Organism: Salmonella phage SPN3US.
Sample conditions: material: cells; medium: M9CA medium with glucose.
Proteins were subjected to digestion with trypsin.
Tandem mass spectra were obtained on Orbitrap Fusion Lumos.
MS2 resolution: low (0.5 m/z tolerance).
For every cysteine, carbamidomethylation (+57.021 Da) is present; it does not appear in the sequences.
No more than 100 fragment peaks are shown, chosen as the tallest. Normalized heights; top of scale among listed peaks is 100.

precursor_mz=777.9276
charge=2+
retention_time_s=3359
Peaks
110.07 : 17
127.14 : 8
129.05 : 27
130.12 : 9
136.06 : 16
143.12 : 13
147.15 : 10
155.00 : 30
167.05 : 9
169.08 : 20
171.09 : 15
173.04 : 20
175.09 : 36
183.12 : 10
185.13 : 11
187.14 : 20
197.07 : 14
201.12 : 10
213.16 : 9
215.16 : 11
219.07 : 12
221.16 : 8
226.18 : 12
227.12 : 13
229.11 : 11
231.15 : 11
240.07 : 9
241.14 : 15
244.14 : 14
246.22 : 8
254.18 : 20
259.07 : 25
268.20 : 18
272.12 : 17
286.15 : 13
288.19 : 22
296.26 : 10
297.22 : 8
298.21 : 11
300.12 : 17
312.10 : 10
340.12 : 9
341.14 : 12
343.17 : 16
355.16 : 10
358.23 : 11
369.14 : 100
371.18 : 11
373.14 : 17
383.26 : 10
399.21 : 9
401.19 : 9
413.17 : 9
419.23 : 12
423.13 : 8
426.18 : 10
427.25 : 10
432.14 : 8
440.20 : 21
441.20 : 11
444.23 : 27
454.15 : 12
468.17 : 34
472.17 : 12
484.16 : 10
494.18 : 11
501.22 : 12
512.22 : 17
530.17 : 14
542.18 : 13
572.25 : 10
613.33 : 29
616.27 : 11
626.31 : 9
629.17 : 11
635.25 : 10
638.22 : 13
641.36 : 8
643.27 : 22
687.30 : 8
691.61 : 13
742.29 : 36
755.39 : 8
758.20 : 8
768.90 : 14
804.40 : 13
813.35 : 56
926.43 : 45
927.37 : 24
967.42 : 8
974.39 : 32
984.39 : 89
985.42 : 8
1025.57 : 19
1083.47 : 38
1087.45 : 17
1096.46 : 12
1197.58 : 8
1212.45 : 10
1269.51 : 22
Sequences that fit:
- EEVTAVLAVAKPGDR	0.99
Share of listed intensity explained: 24%
Annotation:
175.09: y1
444.23: y4
572.25: y5
643.27: y6
813.35: y8
926.43: y9
1025.57: y10
1096.46: y11
1197.58: y12
259.07: b2
358.23: b3
530.17: b5
629.17: b6
340.12: b3-18
512.22: b5-18
742.29: y7 or b7
768.90: prec-18^2
927.37: y9 iso1